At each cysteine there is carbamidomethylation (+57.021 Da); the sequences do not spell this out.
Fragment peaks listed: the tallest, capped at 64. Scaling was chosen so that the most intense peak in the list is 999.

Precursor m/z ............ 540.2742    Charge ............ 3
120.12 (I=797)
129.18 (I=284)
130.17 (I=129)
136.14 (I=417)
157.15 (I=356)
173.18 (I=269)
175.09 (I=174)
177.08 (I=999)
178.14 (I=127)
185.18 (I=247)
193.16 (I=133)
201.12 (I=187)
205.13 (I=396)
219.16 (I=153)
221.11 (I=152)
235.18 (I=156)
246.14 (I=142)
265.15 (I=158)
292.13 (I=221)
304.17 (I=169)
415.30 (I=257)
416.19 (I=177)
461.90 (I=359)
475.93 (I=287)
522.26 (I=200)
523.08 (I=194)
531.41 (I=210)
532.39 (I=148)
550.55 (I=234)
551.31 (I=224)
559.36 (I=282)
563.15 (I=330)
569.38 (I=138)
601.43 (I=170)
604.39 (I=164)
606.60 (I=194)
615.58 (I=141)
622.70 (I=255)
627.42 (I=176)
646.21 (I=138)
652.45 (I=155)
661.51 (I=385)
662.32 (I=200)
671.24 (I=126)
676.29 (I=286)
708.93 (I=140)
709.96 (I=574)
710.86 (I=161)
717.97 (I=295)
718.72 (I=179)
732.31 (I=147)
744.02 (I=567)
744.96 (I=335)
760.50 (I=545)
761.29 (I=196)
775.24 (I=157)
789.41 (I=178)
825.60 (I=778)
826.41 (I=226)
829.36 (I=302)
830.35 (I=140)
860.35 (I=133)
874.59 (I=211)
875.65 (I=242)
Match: VTGMLKDVEDDLQR
Confidence: very strong, 99%
Also possible: -
Modifications: none
Chemical formula: C67H115N19O25S
Calculated monoisotopic mass: 1617.8032 Da
Error: -1.5 ppm
Matched intensity: 19%
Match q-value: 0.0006
Order not fixed by the main ion series: G3-L5, K6-D7, D11-Q13
Peaks accounted for:
120.12 (I=797) "none"
129.18 (I=284) "none"
130.17 (I=129) "none"
136.14 (I=417) "none"
157.15 (I=356) "y1-H2O"
173.18 (I=269) "a2"
175.09 (I=174) "y1"
177.08 (I=999) "none"
178.14 (I=127) "none"
185.18 (I=247) "none"
193.16 (I=133) "none"
201.12 (I=187) "b2"
205.13 (I=396) "none"
219.16 (I=153) "none"
221.11 (I=152) "none"
235.18 (I=156) "none"
246.14 (I=142) "none"
265.15 (I=158) "none"
292.13 (I=221) "none"
304.17 (I=169) "none"
415.30 (I=257) "none"
416.19 (I=177) "none"
461.90 (I=359) "none"
475.93 (I=287) "none"
522.26 (I=200) "none"
523.08 (I=194) "none"
531.41 (I=210) "y4"
532.39 (I=148) "none"
550.55 (I=234) "none"
551.31 (I=224) "none"
559.36 (I=282) "y9 2+"
563.15 (I=330) "none"
569.38 (I=138) "none"
601.43 (I=170) "none"
604.39 (I=164) "none"
606.60 (I=194) "none"
615.58 (I=141) "none"
622.70 (I=255) "none"
627.42 (I=176) "none"
646.21 (I=138) "y5"
652.45 (I=155) "none"
661.51 (I=385) "none"
662.32 (I=200) "none"
671.24 (I=126) "none"
676.29 (I=286) "none"
708.93 (I=140) "none"
709.96 (I=574) "y12 2+"
710.86 (I=161) "none"
717.97 (I=295) "none"
718.72 (I=179) "none"
732.31 (I=147) "none"
744.02 (I=567) "none"
744.96 (I=335) "none"
760.50 (I=545) "y13 2+"
761.29 (I=196) "none"
775.24 (I=157) "y6"
789.41 (I=178) "none"
825.60 (I=778) "none"
826.41 (I=226) "none"
829.36 (I=302) "none"
830.35 (I=140) "none"
860.35 (I=133) "none"
874.59 (I=211) "y7"
875.65 (I=242) "none"

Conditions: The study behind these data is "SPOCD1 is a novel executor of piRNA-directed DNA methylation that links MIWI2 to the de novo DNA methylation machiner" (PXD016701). Organism of origin: Mus musculus. Peptides were produced with trypsin as the protease. Fragmentation was carried out by HCD, with Orbitrap Fusion Lumos as the instrument. Fragment m/z values are accurate only to about 0.5.